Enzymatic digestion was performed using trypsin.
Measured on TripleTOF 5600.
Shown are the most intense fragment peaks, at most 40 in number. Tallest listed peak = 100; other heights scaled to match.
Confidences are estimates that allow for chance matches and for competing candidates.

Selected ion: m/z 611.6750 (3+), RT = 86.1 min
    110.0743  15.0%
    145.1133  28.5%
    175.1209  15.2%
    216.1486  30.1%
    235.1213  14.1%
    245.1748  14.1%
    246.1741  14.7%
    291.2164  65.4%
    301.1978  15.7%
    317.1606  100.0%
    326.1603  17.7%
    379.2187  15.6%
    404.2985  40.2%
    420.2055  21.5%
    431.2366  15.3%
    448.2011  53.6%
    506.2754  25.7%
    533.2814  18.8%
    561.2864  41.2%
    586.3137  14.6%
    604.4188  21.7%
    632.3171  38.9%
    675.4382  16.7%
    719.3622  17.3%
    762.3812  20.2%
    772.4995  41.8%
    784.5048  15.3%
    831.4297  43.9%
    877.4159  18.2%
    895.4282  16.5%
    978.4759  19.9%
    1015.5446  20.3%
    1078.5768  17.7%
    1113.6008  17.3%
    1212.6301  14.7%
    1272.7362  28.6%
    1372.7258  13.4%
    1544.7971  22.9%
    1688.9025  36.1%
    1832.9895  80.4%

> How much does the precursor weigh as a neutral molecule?
Take the m/z, subtract 1.00728, multiply what remains by 3, and you get 1832.003 Da.

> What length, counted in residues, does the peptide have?
15 residues.

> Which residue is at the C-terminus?
K, that is, lysine.

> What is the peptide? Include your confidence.
(itraq4)-GDMLASADRPASLLK(itraq4) (prob. 0.99)

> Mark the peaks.
- y1, 291.2164
- b2, 317.1606
- y2, 404.2985
- a3, 420.2055
- b3, 448.2011
- b4, 561.2864
- y4, 604.4188
- b5, 632.3171
- b6, 719.3622
- y6, 772.4995
- y11, 1272.7362